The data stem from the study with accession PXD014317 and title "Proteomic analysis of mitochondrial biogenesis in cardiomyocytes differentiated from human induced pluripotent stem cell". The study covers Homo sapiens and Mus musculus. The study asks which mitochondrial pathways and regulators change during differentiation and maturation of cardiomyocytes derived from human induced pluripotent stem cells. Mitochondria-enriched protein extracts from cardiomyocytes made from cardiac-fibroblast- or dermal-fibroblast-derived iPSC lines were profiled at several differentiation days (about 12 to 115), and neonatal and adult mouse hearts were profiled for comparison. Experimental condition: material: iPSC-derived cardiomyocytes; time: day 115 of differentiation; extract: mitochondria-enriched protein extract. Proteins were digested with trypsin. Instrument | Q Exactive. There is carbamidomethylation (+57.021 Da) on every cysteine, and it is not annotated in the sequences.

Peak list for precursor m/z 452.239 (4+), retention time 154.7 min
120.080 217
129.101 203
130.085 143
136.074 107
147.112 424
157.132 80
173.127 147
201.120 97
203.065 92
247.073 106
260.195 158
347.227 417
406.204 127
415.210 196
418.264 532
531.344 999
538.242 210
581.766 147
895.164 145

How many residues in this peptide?
It has 16 residues.

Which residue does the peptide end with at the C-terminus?
K = lysine.

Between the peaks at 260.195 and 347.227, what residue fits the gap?
A gap of 87.032 fits serine (S), residue mass 87.032.

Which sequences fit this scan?
RKDLNSDMDSILASLK
Probability: 0.99
Close rivals: none close

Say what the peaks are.
129.10 = y1-18, 130.09 = y1-17, 147.11 = y1, 201.12 = y4-17^2, 203.07 = internal SD, 247.07 = internal DM, 260.20 = y2, 347.23 = y3, 406.20 = b7-18^2, 415.21 = b7^2, 418.26 = y4, 531.34 = y5, 538.24 = b9^2, 581.77 = b10^2

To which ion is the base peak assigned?
m/z 531.344 corresponds to y5, i.e. the last 5 residues (LASLK), charge 1+.

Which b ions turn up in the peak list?
b7, b9 and b10.